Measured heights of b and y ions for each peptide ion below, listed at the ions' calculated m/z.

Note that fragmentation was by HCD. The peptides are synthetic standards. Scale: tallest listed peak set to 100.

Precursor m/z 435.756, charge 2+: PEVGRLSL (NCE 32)
<peaks>
132.102 <7> (y_1)
219.134 <3> (y_2)
227.103 <36> (b_2)
270.150 <3> (b_5^2+)
326.171 <2> (b_3)
370.208 <3> (b_7^2+)
387.229 <3> (y_7^2+)
488.319 <2> (y_4)
539.294 <2> (b_5)
545.341 <30> (y_5)
644.409 <97> (y_6)
739.410 <3> (b_7)
773.452 <100> (y_7)
</peaks>

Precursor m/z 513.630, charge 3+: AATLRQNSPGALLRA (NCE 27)
<peaks>
143.081 <14> (b_2)
244.129 <6> (b_3)
246.156 <1> (y_2)
349.221 <100> (y_7^2+)
359.240 <9> (y_3)
378.212 <3> (b_7^2+)
392.737 <6> (y_8^2+)
421.728 <16> (b_8^2+)
470.254 <2> (b_9^2+)
472.324 <14> (y_4)
498.765 <2> (b_10^2+)
513.314 <20> (b_5)
513.788 <5> (y_10^2+)
543.361 <11> (y_5)
591.839 <12> (y_11^2+)
600.383 <34> (y_6)
641.373 <3> (b_6)
648.381 <15> (y_12^2+)
697.436 <82> (y_7)
698.905 <65> (y_13^2+)
725.418 <2> (b_14^2+)
734.423 <8> (y_14^2+)
755.416 <9> (b_7)
784.468 <4> (y_8)
842.448 <27> (b_8)
</peaks>

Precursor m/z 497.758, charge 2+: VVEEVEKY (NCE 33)
<peaks>
182.081 <46> (y_1)
199.144 <65> (b_2)
310.176 <66> (y_2)
328.187 <9> (b_3)
439.219 <38> (y_3)
457.229 <15> (b_4)
538.287 <25> (y_4)
667.330 <29> (y_5)
796.372 <100> (y_6)
895.441 <33> (y_7)
</peaks>

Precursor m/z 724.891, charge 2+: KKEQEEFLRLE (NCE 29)
<peaks>
148.060 <3> (y_1)
257.197 <33> (b_2)
261.145 <5> (y_2)
386.240 <13> (b_3)
417.246 <17> (y_3)
514.298 <6> (b_4)
530.330 <9> (y_4)
594.822 <31> (b_9^2+)
643.341 <11> (b_5)
651.364 <21> (b_10^2+)
660.843 <100> (y_10^2+)
677.398 <25> (y_5)
772.384 <7> (b_6)
806.441 <28> (y_6)
919.452 <3> (b_7)
935.483 <30> (y_7)
1032.536 <6> (b_8)
1063.542 <42> (y_8)
1192.584 <90> (y_9)
1320.679 <20> (y_10)
</peaks>

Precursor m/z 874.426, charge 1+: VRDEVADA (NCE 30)
<peaks>
256.177 <9> (b_2)
371.204 <12> (b_3)
500.246 <11> (b_4)
599.315 <6> (b_5)
670.352 <8> (b_6)
785.379 <100> (b_7)
</peaks>

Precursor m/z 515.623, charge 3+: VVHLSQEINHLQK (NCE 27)
<peaks>
147.113 <21> (y_1)
199.144 <14> (b_2)
275.171 <8> (y_2)
336.203 <32> (b_3)
376.724 <5> (y_6^2+)
388.255 <11> (y_3)
397.214 <6> (b_7^2+)
449.287 <8> (b_4)
525.314 <6> (y_4)
548.791 <17> (y_9^2+)
579.307 <8> (b_10^2+)
605.333 <42> (y_10^2+)
635.849 <6> (b_11^2+)
639.357 <24> (y_5)
673.862 <100> (y_11^2+)
699.878 <8> (b_12^2+)
723.397 <8> (y_12^2+)
752.441 <12> (y_6)
793.420 <18> (b_7)
881.484 <8> (y_7)
1096.575 <8> (y_9)
</peaks>

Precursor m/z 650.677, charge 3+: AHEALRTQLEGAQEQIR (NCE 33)
<peaks>
175.119 <6> (y_1)
209.103 <48> (b_2)
288.203 <1> (y_2)
338.146 <12> (b_3)
409.183 <2> (b_4)
416.262 <4> (y_3)
454.241 <5> (b_8^2+)
510.783 <2> (b_9^2+)
545.304 <3> (y_4)
575.304 <2> (b_10^2+)
603.815 <2> (b_11^2+)
639.333 <9> (b_12^2+)
673.363 <4> (y_5)
714.881 <4> (y_12^2+)
744.400 <2> (y_6)
771.423 <8> (y_13^2+)
801.421 <15> (y_7)
806.942 <41> (y_14^2+)
871.463 <100> (y_15^2+)
907.474 <2> (b_8)
930.464 <7> (y_8)
939.993 <2> (y_16^2+)
1043.548 <3> (y_9)
1272.654 <2> (y_11)
</peaks>

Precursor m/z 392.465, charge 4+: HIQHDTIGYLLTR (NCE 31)
<peaks>
175.119 <35> (y_1)
195.129 <3> (y_3^2+)
251.150 <7> (b_2)
258.638 <3> (b_4^2+)
276.167 <56> (y_2)
316.151 <33> (b_5^2+)
366.675 <63> (b_6^2+)
379.209 <3> (b_3)
389.251 <100> (y_3)
423.217 <4> (b_7^2+)
451.728 <50> (b_8^2+)
502.335 <20> (y_4)
516.268 <4> (b_4)
533.259 <4> (b_9^2+)
631.295 <7> (b_5)
732.342 <13> (b_6)
902.448 <24> (b_8)
1065.511 <3> (b_9)
</peaks>

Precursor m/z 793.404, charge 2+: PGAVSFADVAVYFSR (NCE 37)
<peaks>
155.081 <44> (b_2)
175.119 <10> (y_1)
226.119 <100> (b_3)
262.151 <3> (y_2)
325.187 <14> (b_4)
409.219 <6> (y_3)
412.219 <5> (b_5)
572.283 <12> (y_4)
671.351 <7> (y_5)
742.388 <16> (y_6)
745.352 <3> (b_8)
841.457 <42> (y_7)
956.484 <23> (y_8)
1027.521 <32> (y_9)
1174.589 <27> (y_10)
1261.621 <62> (y_11)
1360.690 <11> (y_12)
1431.727 <5> (y_13)
1488.748 <11> (y_14)
</peaks>

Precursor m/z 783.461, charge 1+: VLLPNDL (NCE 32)
<peaks>
213.160 <21> (b_2)
247.129 <1> (y_2)
326.244 <2> (b_3)
361.172 <11> (y_3)
458.225 <100> (y_4)
571.309 <15> (y_5)
</peaks>